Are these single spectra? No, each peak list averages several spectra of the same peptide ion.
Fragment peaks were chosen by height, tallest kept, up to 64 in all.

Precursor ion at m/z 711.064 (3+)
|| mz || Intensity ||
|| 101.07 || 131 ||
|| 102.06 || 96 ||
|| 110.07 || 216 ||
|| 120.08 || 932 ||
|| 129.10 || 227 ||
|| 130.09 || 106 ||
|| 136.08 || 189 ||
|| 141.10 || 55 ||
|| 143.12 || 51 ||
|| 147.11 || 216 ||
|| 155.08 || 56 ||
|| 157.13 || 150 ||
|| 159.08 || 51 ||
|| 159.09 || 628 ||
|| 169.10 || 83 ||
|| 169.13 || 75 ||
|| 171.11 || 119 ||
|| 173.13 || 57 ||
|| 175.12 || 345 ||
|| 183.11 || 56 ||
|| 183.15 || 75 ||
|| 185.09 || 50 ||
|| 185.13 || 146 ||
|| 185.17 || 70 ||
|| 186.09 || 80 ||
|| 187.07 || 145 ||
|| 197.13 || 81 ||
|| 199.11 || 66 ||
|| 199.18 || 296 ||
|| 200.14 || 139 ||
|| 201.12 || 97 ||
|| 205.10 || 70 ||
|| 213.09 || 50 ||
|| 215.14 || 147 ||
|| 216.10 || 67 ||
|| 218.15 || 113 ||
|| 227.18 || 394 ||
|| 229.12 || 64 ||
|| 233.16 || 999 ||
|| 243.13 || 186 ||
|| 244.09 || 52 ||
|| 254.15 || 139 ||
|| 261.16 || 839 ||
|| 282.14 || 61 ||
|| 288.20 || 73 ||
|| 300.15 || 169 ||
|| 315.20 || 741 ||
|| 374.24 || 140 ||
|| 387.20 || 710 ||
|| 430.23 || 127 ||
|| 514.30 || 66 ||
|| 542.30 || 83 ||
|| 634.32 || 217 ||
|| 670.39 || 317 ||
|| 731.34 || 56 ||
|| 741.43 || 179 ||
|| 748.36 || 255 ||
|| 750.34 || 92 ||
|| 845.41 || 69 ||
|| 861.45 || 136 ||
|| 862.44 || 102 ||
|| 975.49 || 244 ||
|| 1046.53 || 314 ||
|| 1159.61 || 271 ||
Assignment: IRNTARFLLANLNGFDPAK 99%
Modifications: none
Cleavages seen: 10 of 18
Order not shown by the fragments: I1-L8, G14-F15
Peak labels:
| m/z | ion |
|---|---|
| 147.11 | y1 |
| 218.15 | y2 |
| 315.20 | y3 |
| 430.23 | y4 |
| 634.32 | y6 |
| 748.36 | y7 |
| 861.45 | y8 |
| 975.49 | y9 |
| 1046.53 | y10 |
| 1159.61 | y11 |
| 129.10 | y1-18 |
| 130.09 | y1-17 |
| 200.14 | y2-18 |
| 201.12 | y2-17 |
| 731.34 | y7-17 |
| 374.24 | internal FLL |
| 120.08 | Imm-F |
| 862.44 | y8+i |

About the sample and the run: Source organism: Escherichia coli. Fragmentation | HCD.